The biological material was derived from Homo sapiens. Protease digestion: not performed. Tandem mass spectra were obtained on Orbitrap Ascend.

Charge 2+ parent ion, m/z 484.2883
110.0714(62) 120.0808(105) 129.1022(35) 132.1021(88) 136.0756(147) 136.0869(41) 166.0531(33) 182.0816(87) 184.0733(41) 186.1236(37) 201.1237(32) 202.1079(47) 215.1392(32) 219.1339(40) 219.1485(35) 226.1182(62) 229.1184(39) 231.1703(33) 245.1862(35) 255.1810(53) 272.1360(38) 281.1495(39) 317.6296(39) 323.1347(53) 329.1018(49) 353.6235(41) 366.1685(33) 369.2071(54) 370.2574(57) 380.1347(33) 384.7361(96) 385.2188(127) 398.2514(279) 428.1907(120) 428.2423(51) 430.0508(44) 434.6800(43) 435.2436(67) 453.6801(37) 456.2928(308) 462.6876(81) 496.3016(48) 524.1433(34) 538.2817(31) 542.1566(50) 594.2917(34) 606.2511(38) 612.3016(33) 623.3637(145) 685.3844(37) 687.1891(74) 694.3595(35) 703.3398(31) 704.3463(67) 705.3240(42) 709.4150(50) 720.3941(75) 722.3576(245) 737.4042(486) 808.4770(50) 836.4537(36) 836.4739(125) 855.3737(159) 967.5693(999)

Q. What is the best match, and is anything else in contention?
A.
  RQLPQNVL, 0.90

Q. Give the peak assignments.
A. 967.57 precursor | 737.40 b6 | 398.25 b3 | 623.36 b5 | 836.47 b7 | 132.10 y1 | 370.26 a3 | 369.21 b6^2 | 808.48 a7 | 709.42 a6 | 231.17 y2

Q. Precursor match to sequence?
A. Theoretical m/z = 484.2878, thus error = +1.0 ppm.

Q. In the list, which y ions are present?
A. y1 and y2.

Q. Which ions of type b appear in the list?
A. b3, b5, b6 and b7.

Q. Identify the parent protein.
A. Unconventional myosin-Ic (MYO1C, O00159), residues 822 to 829.